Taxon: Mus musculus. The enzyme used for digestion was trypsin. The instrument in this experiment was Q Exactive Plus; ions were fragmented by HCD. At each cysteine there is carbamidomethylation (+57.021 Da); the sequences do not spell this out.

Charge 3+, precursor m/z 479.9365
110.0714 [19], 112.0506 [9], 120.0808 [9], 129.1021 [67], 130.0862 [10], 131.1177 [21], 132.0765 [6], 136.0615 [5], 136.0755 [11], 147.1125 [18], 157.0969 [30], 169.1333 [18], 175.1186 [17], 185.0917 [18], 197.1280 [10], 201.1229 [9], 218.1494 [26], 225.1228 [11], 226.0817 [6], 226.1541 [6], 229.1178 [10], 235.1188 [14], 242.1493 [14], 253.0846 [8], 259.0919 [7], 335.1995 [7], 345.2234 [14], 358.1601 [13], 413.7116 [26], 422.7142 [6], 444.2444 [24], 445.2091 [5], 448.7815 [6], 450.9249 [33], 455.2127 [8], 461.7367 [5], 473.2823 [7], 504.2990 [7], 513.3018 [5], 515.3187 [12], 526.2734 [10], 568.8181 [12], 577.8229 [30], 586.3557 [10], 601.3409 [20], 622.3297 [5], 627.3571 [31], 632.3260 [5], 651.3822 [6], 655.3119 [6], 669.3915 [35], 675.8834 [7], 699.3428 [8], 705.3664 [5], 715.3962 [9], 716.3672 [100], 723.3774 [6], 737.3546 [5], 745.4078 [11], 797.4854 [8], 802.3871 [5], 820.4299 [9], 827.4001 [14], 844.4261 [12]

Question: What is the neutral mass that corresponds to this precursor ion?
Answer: 1436.788 Da, i.e. (m/z − 1.00728) × 3.

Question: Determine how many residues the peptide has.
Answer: Residue count: 13.

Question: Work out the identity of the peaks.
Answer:
129.10: y1-H2O
130.09: y1-NH3
147.11: y1
157.10: a2
185.09: b2
201.12: y2-NH3
218.15: y2
335.20: y6(2+)
358.16: internal VEE
444.24: y4
448.78: y8(2+)
450.92: y12(3+)
455.21: internal PVEE
504.30: y9-H2O(2+)
513.30: y9(2+)
568.82: y10-H2O(2+)
577.82: y10(2+)
627.36: y11(2+)
651.38: y6-H2O
669.39: y6
675.88: y12(2+)
797.49: y7

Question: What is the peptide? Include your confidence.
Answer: SPVEEVKPKPEAK
Estimated confidence: 0.99
Runners-up: none close